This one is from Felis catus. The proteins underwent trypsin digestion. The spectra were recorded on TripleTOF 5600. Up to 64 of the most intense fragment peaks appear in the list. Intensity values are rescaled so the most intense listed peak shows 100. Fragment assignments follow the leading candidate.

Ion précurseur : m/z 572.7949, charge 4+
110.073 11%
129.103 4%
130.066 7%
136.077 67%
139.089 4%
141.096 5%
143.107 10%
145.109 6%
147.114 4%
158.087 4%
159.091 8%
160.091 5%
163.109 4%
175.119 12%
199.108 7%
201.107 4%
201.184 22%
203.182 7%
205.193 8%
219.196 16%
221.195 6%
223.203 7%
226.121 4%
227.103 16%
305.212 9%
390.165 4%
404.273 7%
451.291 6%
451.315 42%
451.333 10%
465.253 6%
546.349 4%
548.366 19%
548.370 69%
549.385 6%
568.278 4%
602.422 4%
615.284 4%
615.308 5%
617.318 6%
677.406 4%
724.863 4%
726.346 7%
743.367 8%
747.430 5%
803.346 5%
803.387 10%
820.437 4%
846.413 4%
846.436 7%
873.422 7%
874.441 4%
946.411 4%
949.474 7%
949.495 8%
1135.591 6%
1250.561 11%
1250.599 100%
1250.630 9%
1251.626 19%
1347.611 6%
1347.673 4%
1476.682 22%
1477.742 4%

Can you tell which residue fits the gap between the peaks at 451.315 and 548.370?
The residue mass of proline (P) is 97.053, which matches the gap of 97.055.

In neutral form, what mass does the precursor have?
Applying (m/z − 1.00728) × 4 yields 2287.150 Da.

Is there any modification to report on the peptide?
Yes. Reportable: an iTRAQ 8-plex tag on the N-terminus and an iTRAQ 8-plex tag on K13.

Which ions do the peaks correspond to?
mz,ion
451.315,y1
548.370,y2
820.437,b4
949.495,b5
568.278,b6(2+)
1250.599,b7
1347.673,b8
1476.682,b9
1135.591,y7-H2O
726.346,y9-NH3(2+)
199.108,int TP
227.103,int PE
390.165,int PEY
136.077,imm Y
159.091,imm W
305.212,tag ion

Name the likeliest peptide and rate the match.
(+304.21)-TREEEWDPEYTPK(+304.21) (99%)

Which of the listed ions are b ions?
b4, b5, b6, b7, b8 and b9.

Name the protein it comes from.
Thyroid hormone receptor associated protein 3 (THRAP3, A0ABI7YUA9), residues 867 to 879.

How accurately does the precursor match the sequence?
The mass error is -3.4 ppm, as the calculated m/z is 572.7968.

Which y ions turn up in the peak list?
y1 and y2.